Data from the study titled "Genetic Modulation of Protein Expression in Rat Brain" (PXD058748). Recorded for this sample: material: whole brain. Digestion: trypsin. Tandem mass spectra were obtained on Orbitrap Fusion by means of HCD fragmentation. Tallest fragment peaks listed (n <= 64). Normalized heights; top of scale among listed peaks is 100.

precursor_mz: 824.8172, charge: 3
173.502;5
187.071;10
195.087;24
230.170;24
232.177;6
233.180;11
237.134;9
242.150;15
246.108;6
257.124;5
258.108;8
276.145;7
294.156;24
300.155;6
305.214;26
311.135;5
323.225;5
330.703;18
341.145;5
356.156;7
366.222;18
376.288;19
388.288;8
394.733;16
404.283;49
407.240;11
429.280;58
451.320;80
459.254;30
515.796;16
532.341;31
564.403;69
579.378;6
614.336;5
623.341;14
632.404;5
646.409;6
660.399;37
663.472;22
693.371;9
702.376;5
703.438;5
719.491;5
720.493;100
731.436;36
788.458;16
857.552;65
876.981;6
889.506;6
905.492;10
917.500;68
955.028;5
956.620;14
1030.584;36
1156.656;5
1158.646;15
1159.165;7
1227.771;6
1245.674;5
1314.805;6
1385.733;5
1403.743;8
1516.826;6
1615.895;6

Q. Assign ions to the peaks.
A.
y1+ 451.32
y2+ 564.40
y3+ 663.47
y4+ 720.49
y5+ 857.55
y5++ 429.28
y6+ 956.62
y9+ 1227.77
y10+ 1314.81
b1+ 404.28
b2+ 532.34
b3+ 660.40
b4+ 731.44
b5+ 788.46
b6+ 917.50
b7+ 1030.58
b8+ 1158.65
b9+ 1245.67
b11+ 1403.74
b12+ 1516.83
b13+ 1615.90
b14++ 876.98
b15++ 905.49
b16++ 955.03
b11-H2O+ 1385.73
a1+ 376.29
a3+ 632.40
a4+ 703.44
a6+ 889.51
int(GE) 187.07
int(HG) 195.09
int(VH) 237.13
int(LQ) 242.15
int(SGT) 246.11
int(QQ) 257.12
int(AGE) 258.11
int(VHG) 294.16
int(GEL) 300.16
int(LVHG) 407.24
intact tag 305.21

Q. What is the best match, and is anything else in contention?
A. [+304.2071]-VQQAGELQSGTLVHGVLK[+304.2071]
Certainty: 99%
Lower-ranked matches: none